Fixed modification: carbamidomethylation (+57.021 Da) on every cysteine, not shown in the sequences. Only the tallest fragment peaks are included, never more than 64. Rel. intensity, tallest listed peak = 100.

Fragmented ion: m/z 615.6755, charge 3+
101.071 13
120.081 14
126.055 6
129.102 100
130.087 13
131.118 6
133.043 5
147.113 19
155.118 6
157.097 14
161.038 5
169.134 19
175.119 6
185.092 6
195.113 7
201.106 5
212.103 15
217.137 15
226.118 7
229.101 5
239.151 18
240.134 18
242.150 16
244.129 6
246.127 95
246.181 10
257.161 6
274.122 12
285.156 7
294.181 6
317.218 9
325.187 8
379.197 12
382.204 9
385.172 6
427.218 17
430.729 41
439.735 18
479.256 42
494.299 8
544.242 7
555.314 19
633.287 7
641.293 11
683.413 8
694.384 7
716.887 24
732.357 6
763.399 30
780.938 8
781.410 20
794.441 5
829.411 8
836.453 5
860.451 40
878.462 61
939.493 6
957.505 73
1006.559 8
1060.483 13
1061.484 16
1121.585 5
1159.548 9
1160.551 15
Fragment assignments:
147.113: y1 +K
246.181: y2 +V
494.299: y4 +TF
694.384: y6 +AE
781.410: y7 +S
878.462: y8 +P
439.735: y8^2+
1006.559: y9 +K
1121.585: y10 +D
716.887: y13^2+ +PTL
780.938: y14^2+ +K
157.097: b1 +[Carbamyl]-I
285.156: b2 +Q
130.087: y1-NH3
763.399: y7-H2O
382.204: y7-H2O^2+
860.451: y8-H2O
430.729: y8-H2O^2+
836.453: y15-NH3^2+
129.102: a1
257.161: a2
185.092: internal PS
244.129: internal DK
385.172: internal PSAE
427.218: internal PTLD
555.314: internal PTLDK
633.287: internal PSAETF
101.071: imm(Q)
120.081: imm(F)
Top hit: [Carbamyl]-IQKPTLDKPSAETFVK (prob. 90%)
PTMs: carbamylation on the N-terminus
Theoretical neutral mass: 1844.0044 Da
Mass error: +0.2 ppm
Explained intensity: 51%
Cleavages seen: 11 of 15
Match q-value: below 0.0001
Source protein: Very-long-chain 3-oxoacyl-CoA reductase (Hsd17b12, O70503)
Species: Mus musculus
Neutral mass: 1844.005 Da
Order not shown by the fragments: P4-L6, A11-E12, T13-F14

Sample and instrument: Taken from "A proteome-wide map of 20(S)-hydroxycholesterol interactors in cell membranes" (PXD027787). Material from Mus musculus was analysed. Sample conditions: strain: NIH3T3; material: cell lysate; extract: biotinylated 20(S)-hydroxycholesterol probe pulldown. The enzyme used for digestion was trypsin. Fragmentation used: HCD.